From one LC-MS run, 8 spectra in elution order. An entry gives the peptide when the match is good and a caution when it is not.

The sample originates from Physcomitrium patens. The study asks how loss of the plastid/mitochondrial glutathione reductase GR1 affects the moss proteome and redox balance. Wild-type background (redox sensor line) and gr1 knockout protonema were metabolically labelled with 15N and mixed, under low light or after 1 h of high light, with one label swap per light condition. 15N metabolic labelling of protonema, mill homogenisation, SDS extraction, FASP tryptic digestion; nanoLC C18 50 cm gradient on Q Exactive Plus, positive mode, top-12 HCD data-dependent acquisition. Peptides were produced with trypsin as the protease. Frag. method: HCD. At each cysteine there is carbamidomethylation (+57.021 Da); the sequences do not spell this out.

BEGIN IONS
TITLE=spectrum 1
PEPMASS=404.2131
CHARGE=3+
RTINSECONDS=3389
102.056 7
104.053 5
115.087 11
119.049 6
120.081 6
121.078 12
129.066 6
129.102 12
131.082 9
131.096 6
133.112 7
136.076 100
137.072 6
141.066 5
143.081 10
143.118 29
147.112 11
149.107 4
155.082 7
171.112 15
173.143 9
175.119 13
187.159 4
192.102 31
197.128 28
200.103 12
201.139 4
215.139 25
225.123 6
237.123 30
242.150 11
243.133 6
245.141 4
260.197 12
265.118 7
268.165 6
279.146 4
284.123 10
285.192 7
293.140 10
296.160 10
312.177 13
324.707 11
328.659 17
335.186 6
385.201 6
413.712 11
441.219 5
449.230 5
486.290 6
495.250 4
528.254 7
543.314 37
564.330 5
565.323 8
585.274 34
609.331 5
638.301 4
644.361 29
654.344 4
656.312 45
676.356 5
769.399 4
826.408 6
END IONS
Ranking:
1. ELAAGLAGSEHR: 99%
PTMs: none; Error: +6.0 ppm; Matched intensity: 31%; Bonds covered: 10 of 11; Organism: Physcomitrium patens; Order not shown by the fragments: E1-L2
Marked peaks:
175.12  y1
312.18  y2
441.22  y3
528.25  y4
585.27  y5
293.14  y5^2
656.31  y6
328.66  y6^2
769.40  y7
826.41  y8
413.71  y8^2
449.23  y9^2
243.13  b2
638.30  y6-H2O
225.12  b2-H2O
296.16  b3-H2O
102.06  a1
215.14  a2
200.10  internal-AAG
242.15  internal-AGL

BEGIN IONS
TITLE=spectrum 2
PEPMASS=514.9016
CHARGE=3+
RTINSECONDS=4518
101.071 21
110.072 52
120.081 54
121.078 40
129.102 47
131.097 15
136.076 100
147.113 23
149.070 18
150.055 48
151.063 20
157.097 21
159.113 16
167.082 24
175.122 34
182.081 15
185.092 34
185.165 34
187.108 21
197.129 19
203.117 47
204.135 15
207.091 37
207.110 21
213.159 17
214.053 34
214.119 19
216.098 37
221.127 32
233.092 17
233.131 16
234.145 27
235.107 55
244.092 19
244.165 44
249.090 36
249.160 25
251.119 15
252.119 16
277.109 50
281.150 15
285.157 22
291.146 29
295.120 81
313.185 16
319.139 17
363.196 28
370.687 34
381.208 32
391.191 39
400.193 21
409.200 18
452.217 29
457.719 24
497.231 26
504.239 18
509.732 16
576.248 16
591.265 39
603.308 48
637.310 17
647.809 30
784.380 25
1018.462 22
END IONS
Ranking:
1. TM[+15.9949]LYDYHVENGGK: 99%
PTMs: oxidation on M2; Error: +0.6 ppm; Matched intensity: 30%; Bonds covered: 9 of 12; Order not shown by the fragments: T1-M2, E9-G11
Marked peaks:
147.11  y1
204.14  y2
504.24  y5
603.31  y6
370.69  y7^2
452.22  y8^2
1018.46  y9
509.73  y9^2
591.27  y10^2
647.81  y11^2
249.09  b2
129.10  y1-H2O
187.11  y2-NH3
185.09  b2-CH4SO
110.07  imm. H
136.08  imm. Y

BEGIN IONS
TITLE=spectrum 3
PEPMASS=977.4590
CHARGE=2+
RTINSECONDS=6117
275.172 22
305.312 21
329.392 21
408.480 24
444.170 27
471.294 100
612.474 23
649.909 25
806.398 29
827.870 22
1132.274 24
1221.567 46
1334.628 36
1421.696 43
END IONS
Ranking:
1. ESSGTASLADTQYGDPVQK: 90%
PTMs: none; Error: +3.6 ppm; Matched intensity: 58%; Bonds covered: 5 of 18; Organism: Physcomitrium patens; Order not shown by the fragments: E1-A6, S7-L8, A9-Q12, Y13-D15, P16-V17, Q18-K19
Marked peaks:
275.17  y2
471.29  y4
806.40  y7
1221.57  y11
1421.70  y13
444.17  b5-H2O

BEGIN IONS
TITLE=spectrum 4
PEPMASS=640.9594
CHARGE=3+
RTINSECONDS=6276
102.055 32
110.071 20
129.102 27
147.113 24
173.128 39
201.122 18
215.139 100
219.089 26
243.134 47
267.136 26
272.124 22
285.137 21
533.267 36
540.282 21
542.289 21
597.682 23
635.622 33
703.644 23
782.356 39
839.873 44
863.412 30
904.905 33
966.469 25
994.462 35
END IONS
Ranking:
1. LEDGVEFHMTADEQTAK: 90%
PTMs: none; Error: -0.4 ppm; Matched intensity: 56%; Bonds covered: 4 of 16; Organism: Physcomitrium patens; Order not shown by the fragments: L1-E2, G4-M9, T10-A16
Marked peaks:
147.11  y1
863.41  y8
782.36  y14^2
839.87  y15^2
243.13  b2
129.10  y1-H2O
201.12  y2-NH3
215.14  a2
272.12  internal-DGV
285.14  internal-FH
102.06  imm. E
110.07  imm. H

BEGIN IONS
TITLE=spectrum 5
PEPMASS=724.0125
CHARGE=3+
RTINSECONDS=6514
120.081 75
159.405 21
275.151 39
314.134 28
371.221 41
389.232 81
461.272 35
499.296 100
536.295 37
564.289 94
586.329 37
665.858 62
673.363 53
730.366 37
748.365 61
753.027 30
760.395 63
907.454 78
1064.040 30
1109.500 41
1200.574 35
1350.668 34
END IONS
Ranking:
1. HAQINPSPDTSDFSSSPLNR: 90%
PTMs: none; Error: +3.2 ppm; Matched intensity: 63%; Bonds covered: 8 of 19; Order not shown by the fragments: H1-N5, P6-S7, P8-T10, S11-D12, P17-R20
Marked peaks:
499.30  y4
586.33  y5
673.36  y6
760.40  y7
907.45  y8
1109.50  y10
564.29  b5
748.37  b7
730.37  b7-H2O
536.30  a5
314.13  internal-PDT
120.08  imm. F

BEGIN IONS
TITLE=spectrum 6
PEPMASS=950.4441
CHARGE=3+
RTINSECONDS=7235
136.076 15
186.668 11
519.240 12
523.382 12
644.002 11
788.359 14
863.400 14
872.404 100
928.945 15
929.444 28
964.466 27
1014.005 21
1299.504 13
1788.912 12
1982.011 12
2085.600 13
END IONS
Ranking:
1. GGSTGYDNAVALPAGGAGDEEELAKENEK: 60%
2. anything else: 40%
Marked peaks:
519.24  y4
788.36  y15^2
872.40  y17^2
928.95  y18^2
964.47  y19^2
1014.01  y20^2
863.40  y17-H2O^2
136.08  imm. Y
929.44  y18^2+i

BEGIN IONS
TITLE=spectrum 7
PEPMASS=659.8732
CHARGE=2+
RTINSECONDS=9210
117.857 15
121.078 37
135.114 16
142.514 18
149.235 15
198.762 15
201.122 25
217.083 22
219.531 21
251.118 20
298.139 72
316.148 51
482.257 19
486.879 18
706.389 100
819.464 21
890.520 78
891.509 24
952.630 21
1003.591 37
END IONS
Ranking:
1. DTVIALPGYITR: 90%
PTMs: none; Error: +2.0 ppm; Matched intensity: 66%; Bonds covered: 5 of 11; Organism: Physcomitrium patens; Order not shown by the fragments: D1-T2, P7-R12
Marked peaks:
706.39  y6
819.46  y7
890.52  y8
1003.59  y9
217.08  b2
316.15  b3
298.14  b3-H2O
482.26  b5-H2O
201.12  internal-TV

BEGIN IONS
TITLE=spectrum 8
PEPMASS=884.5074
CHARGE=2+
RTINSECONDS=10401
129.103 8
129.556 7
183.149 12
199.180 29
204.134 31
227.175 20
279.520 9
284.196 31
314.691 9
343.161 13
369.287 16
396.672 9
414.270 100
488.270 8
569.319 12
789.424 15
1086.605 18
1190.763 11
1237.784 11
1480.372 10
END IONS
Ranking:
1. ILGLGDLGLQGM[+15.9949]GIPIGK: 90%
PTMs: oxidation on M12; Error: +2.2 ppm; Matched intensity: 66%; Bonds covered: 5 of 17; Organism: Physcomitrium patens; Order not shown by the fragments: L4-L7, G8-I14, P15-I16, G17-K18
Marked peaks:
204.13  y2
414.27  y4
1086.61  y11
227.18  b2
284.20  b3
129.10  y1-H2O
199.18  a2
343.16  internal-GLGD